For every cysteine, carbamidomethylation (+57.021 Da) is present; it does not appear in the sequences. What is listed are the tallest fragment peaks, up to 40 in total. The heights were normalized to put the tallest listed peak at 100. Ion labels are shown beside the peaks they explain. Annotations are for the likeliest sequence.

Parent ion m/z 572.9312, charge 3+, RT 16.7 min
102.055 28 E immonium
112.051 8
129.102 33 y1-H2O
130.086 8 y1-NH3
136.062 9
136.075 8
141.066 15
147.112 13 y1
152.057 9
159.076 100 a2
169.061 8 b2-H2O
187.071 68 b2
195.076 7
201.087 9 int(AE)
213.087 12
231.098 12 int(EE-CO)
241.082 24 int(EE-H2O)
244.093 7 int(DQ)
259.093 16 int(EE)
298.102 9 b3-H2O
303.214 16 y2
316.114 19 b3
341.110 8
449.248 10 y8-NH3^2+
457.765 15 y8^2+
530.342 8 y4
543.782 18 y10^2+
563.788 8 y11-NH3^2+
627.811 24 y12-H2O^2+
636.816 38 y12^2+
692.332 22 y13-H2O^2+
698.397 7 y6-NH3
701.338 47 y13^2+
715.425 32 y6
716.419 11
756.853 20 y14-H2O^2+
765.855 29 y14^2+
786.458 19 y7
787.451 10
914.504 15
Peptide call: DAEEEGGDQAGQNIRK 99%
PTMs: none; Calculated mass: 1715.7711 Da; Precursor mass error: +0.4 ppm; Bond coverage: 10 of 15; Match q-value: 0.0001; Protein match: Pre-mRNA-splicing factor ATP-dependent RNA helicase PRP16 (DHX38, Q92620); Order not shown by the fragments: D1-A2, E5-G6, G7-D8, G11-Q12, N13-I14

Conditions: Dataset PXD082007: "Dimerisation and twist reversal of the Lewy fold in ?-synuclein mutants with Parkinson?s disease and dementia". The sample derives from Homo sapiens. The sample: material: brain; extract: sarkosyl-insoluble fraction; method: label-free LC-MS/MS, Q Exactive Plus. Peptides were produced with trypsin as the protease. Ions fragmented via HCD.